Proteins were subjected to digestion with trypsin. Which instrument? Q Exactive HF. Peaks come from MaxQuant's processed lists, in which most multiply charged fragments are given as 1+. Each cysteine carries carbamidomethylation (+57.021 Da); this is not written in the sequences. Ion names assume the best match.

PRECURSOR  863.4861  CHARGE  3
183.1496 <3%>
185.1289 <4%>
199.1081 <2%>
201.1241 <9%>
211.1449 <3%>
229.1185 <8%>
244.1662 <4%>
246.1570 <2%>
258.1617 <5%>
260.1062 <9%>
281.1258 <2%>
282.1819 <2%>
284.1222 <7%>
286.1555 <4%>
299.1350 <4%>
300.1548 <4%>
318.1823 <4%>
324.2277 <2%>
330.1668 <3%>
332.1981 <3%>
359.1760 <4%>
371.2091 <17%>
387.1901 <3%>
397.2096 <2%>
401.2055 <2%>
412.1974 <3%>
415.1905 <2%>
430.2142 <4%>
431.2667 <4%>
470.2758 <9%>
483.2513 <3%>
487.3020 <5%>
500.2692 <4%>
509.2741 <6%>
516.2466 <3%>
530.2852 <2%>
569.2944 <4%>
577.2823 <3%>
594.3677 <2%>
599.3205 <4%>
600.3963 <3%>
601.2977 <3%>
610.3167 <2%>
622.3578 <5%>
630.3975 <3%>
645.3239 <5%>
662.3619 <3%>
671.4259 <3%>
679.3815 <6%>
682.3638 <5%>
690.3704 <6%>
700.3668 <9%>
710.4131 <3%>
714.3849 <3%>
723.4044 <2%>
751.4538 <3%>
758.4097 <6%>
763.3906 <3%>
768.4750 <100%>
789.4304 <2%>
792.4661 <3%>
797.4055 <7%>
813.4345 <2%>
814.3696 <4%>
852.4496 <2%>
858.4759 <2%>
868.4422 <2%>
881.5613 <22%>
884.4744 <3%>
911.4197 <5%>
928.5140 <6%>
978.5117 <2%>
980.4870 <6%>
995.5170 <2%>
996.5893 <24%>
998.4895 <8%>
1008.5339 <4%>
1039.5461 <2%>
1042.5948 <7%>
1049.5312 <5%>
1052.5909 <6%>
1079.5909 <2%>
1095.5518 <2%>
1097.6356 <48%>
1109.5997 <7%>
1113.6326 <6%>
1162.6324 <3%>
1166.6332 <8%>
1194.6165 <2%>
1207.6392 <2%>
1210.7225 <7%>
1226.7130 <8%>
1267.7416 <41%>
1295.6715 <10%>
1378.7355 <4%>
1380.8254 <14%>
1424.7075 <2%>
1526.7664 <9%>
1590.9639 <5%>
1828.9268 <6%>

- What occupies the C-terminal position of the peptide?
  Arginine [R].

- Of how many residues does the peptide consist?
  25 amino acid residues.

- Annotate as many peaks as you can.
  int PL-CO at 183.15, b2 at 185.13, int TP at 199.11, int VE-CO at 201.12, int PL at 211.14, int VE at 229.12, y2 at 246.16, int WV-CO at 258.16, int PSN-H2O at 281.13, int IPA at 282.18, int WV at 286.16, int PSN at 299.14, int PLL at 324.23, int VET at 330.17, b3 at 371.21, int GITD at 387.19, int DIPA at 397.21, b4 at 470.28, y5 at 487.30, int PSNPL at 509.27, int WVET at 516.25, b5 at 599.32, int PSNPLL at 622.36, y7 at 671.43, b6-H2O at 682.36, b6 at 700.37, y8-NH3 at 751.45, y8 at 768.48, y9 at 881.56, b9-H2O at 980.49, y10 at 996.59, b9 at 998.49, b10 at 1095.55, y11 at 1097.64, y12 at 1210.72, y13 at 1267.74, b13 at 1378.74, y14 at 1380.83, y16 at 1590.96

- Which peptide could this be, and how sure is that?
  AIWVETPSNPLLGITDIPALAAVAR
Posterior probability: 0.99
Also possible: n/a